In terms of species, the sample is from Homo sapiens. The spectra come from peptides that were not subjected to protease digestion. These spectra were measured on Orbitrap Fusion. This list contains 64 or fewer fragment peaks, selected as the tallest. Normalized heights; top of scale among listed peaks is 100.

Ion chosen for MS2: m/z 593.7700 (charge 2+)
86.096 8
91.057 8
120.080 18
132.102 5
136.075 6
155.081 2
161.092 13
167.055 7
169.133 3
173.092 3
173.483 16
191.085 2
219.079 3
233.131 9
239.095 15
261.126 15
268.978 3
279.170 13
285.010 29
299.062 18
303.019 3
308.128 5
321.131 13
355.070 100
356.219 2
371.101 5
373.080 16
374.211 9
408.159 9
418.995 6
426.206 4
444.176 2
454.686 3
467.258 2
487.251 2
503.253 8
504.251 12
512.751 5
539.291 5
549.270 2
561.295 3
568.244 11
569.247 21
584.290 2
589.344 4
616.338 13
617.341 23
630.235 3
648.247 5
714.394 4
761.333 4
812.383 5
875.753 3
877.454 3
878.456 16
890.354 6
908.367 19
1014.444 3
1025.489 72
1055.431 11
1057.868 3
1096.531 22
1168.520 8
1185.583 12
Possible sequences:
1) ATDSSGELM(+15.99)FL	high
Theoretical neutral mass: 1185.5224 Da
Fragment annotation: {"y_1": 132.102, "y_2": 279.170, "y_3": 426.206, "y_4": 539.291, "y_7": 812.383, "y_9": 1014.444, "b_2": 173.092, "b_7": 648.247, "b_8": 761.333, "b_9": 908.367, "b_10": 1055.431, "b_2-H2O": 155.081, "b_5-H2O": 444.176, "b_7-H2O": 630.235, "b_9-H2O": 890.354, "immonium L/I": 86.096, "immonium F": 120.080}